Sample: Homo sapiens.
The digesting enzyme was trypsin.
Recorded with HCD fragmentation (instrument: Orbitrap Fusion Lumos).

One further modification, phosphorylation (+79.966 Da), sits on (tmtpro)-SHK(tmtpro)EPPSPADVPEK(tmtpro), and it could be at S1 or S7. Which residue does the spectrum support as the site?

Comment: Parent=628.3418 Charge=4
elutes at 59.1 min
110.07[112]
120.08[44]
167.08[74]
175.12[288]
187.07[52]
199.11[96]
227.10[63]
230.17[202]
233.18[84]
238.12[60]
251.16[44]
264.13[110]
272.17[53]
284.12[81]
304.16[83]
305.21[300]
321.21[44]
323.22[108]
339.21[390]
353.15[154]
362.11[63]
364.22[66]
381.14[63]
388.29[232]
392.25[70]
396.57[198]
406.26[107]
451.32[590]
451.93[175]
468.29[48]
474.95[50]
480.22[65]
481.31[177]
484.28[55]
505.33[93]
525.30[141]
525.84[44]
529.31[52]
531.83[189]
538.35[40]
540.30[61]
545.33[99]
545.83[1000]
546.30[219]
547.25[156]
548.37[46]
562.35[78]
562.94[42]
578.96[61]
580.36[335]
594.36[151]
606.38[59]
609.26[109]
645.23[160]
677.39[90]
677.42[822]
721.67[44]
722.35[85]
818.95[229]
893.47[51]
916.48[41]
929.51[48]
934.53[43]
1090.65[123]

Modified at S7: (tmtpro)-SHK(tmtpro)EPPS(ph)PADVPEK(tmtpro). When tested against b5(3+) at 396.57, b3(2+) at 481.31 and b4(2+) at 545.83, the placement at S7 holds and the placement at S1 does not.

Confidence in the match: very high, 99%
Peak annotations:
mz,ion
110.07,immonium H
187.07,internal AD
199.11,internal EP-CO
227.10,internal EP
284.12,internal PAD
305.21,intact tag
321.21,b3(3+)
339.21,y3(2+)
362.11,internal PPS(ph)
364.22,b4(3+)
392.25,b1
396.57,b5(3+)
451.32,y1
481.31,b3(2+)
529.31,b2
545.83,b4(2+)
562.35,y2-H2O
578.96,b10(3+)
580.36,y2
594.36,b5(2+)
645.23,internal PPS(ph)PAD
677.39,b7-H3PO4(2+)
677.42,y3
818.95,b10-H3PO4(2+)
1090.65,b4